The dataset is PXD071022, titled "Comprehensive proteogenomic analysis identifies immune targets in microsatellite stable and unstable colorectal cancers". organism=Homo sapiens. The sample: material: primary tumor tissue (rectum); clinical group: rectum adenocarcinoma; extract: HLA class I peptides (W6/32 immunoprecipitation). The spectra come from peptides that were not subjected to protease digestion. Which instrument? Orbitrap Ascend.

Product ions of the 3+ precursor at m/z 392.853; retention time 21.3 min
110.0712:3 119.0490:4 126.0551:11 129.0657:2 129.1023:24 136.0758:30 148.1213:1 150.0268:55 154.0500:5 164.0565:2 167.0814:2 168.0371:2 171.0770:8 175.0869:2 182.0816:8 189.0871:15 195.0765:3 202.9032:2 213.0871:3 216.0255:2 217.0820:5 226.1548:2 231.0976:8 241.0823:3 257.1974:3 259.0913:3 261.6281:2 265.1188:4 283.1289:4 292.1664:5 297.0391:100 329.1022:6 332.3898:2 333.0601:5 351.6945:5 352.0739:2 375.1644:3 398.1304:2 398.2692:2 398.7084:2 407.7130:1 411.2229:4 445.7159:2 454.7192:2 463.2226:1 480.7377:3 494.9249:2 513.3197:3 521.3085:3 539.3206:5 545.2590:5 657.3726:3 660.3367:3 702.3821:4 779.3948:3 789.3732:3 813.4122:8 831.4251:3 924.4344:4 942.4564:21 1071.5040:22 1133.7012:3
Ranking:
- SEEEYKKTY, probability 99%
Mods: none
Backbone bonds with an ion: 8 of 8
Protein: Histone-lysine N-methyltransferase SETD2 (SETD2, Q9BYW2)
Position in protein: 461-469
Protein's organism: Homo sapiens
Precursor neutral mass: 1175.537 Da
Stretches of unproven order: none
Peaks accounted for:
136.08  imm Y
1071.50  y_8-H2O+
942.46  y_7-H2O+
189.09  a_2+
813.41  y_6-H2O+
182.08  y_1+
351.69  y_5++
539.32  y_4+
217.08  b_2+
545.26  y_8++
283.13  y_2+
702.38  y_5+
265.12  y_2-H2O+
411.22  y_3+
831.43  y_6+
521.31  y_4-H2O+
480.74  y_7++